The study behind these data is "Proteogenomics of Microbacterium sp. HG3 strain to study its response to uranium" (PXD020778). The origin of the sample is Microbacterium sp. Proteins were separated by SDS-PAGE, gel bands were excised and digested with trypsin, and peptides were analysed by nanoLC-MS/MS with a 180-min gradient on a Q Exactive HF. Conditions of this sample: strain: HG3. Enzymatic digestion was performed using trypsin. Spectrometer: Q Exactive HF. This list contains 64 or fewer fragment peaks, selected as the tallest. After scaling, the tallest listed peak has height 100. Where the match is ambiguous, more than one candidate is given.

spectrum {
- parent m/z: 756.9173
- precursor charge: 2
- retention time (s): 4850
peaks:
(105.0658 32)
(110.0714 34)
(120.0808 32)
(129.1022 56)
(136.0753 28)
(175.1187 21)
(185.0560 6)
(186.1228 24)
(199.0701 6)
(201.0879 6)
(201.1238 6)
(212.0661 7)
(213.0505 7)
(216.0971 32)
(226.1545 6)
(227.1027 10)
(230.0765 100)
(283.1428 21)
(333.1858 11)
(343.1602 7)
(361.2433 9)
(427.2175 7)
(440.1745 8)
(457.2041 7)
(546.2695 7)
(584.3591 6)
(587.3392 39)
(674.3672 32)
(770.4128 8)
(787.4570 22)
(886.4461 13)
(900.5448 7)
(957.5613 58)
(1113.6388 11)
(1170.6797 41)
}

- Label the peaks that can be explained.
  y3 = 361.2433, y5 = 587.3392, y6 = 674.3672, y7 = 787.4570, y8 = 900.5448, y9 = 957.5613, y11 = 1113.6388, y12 = 1170.6797, b2 = 230.0765, b3 = 343.1602, b5 = 457.2041, y1-H2O = 129.1022, b2-H2O = 212.0661, b2-NH3 = 213.0505, b5-NH3 = 440.1745, internal LS = 201.1238, internal PE = 227.1027, internal LSPE = 427.2175

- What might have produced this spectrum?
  {"DNIGGVGLLSPELTK": "firm, 99%"}